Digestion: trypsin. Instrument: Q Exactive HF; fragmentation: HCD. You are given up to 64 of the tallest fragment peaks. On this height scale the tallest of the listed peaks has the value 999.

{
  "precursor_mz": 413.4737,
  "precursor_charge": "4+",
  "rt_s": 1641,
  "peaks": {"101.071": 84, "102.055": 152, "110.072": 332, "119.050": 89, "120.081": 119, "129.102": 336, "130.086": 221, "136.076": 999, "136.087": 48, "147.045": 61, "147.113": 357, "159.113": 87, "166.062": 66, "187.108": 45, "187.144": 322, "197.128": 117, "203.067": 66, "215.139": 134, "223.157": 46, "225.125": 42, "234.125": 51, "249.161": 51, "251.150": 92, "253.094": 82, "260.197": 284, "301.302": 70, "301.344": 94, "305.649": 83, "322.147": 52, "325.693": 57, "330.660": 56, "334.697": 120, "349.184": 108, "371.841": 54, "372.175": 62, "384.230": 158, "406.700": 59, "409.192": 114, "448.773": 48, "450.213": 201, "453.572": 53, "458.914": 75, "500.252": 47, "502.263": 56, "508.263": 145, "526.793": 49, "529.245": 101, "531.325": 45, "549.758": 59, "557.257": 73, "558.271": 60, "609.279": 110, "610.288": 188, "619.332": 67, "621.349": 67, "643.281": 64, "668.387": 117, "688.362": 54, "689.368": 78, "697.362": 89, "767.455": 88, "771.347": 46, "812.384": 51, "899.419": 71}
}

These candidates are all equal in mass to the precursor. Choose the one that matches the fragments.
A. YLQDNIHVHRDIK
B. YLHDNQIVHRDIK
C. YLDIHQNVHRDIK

B: YLHDNQIVHRDIK. Match counts for b and y ions: 9 for A, 14 for B and 9 for C.

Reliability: very strong, 99%
Peak identities: {"y1": 147.113, "y2": 260.197, "y4": 531.325, "y5": 668.387, "y5²⁺": 334.697, "y6": 767.455, "y6²⁺": 384.230, "y10²⁺": 619.332, "y11³⁺": 458.914, "b4": 529.245, "b5": 643.281, "b5²⁺": 322.147, "b6": 771.347, "b12³⁺": 502.263, "y1-H2O": 129.102, "y1-NH3": 130.086, "y5-H2O²⁺": 325.693, "a2": 249.161, "int. LH-CO": 223.157, "int. LH": 251.150, "int. HD": 253.094, "int. HRD": 409.192, "int. VHRD": 508.263, "Imm-Q": 101.071, "Imm-H": 110.072, "Imm-Y": 136.076}